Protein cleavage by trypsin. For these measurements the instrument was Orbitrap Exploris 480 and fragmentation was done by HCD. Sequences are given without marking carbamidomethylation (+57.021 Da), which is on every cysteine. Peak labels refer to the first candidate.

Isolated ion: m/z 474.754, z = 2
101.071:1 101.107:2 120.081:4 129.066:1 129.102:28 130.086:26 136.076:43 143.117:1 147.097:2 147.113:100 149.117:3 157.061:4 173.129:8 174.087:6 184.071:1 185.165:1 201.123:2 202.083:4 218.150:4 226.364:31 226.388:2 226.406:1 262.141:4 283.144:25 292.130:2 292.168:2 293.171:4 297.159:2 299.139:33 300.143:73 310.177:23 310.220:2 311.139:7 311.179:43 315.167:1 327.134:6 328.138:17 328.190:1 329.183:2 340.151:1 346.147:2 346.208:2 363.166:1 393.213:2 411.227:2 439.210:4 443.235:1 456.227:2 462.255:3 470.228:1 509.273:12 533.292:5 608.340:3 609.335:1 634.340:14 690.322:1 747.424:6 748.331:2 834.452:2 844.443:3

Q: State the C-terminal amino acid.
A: Lysine, K.

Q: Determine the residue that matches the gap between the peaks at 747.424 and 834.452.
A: The observed gap, 87.028, agrees with the residue mass of serine (S), 87.032.

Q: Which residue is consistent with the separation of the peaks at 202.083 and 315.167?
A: A residue mass of 113.084, that of leucine or isoleucine (L/I), matches the observed gap of 113.084.

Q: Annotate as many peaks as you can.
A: 147.113 y1 +K, 262.141 y2 +D, 462.255 y4 +SL, 533.292 y5 +A, 634.340 y6 +T, 747.424 y7 +L, 834.452 y8 +S, 202.083 b2 +NS, 315.167 b3 +L, 129.102 y1-H2O, 130.086 y1-NH3, 184.071 b2-H2O, 297.159 b3-H2O, 470.228 b5-NH3, 174.087 a2, 101.107 immonium K

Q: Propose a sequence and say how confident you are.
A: NSLTASLDK [99%]

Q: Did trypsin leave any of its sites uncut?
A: Missed sites: 0.

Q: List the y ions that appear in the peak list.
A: y1, y2, y4, y5, y6, y7 and y8.

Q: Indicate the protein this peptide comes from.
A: Isoform 5 of Synaptotagmin-like protein 2 (SYTL2, Q9HCH5-7), residues 240 to 248.